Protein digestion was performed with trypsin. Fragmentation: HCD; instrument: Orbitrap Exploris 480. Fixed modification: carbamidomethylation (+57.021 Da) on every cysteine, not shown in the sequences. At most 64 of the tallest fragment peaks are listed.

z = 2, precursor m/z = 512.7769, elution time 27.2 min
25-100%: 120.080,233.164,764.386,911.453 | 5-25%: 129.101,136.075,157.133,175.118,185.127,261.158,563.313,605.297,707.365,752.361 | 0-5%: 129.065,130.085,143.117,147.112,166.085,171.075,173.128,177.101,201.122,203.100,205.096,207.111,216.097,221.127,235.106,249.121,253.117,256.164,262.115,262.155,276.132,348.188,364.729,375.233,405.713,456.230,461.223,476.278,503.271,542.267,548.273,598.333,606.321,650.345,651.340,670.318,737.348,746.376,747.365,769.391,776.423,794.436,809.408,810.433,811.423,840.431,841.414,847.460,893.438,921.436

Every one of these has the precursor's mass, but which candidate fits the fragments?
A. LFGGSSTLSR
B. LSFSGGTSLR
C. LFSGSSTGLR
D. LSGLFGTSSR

Answer: A, LFGGSSTLSR. Tally of matched b and y ions: 10 for A, 8 for B, 7 for C and 5 for D.

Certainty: 0.99
Annotated peaks: [(120.080, "F immonium"), (173.128, "internal LS-CO"), (175.118, "y1+"), (177.101, "internal FG-CO"), (201.122, "internal LS"), (205.096, "internal FG"), (233.164, "a2+"), (261.158, "b2+"), (262.115, "internal FGG"), (375.233, "y3+"), (456.230, "y9++"), (476.278, "y4+"), (563.313, "y5+"), (650.345, "y6+"), (707.365, "y7+"), (746.376, "y8-H2O+"), (747.365, "y8-NH3+"), (764.386, "y8+"), (893.438, "y9-H2O+"), (911.453, "y9+")]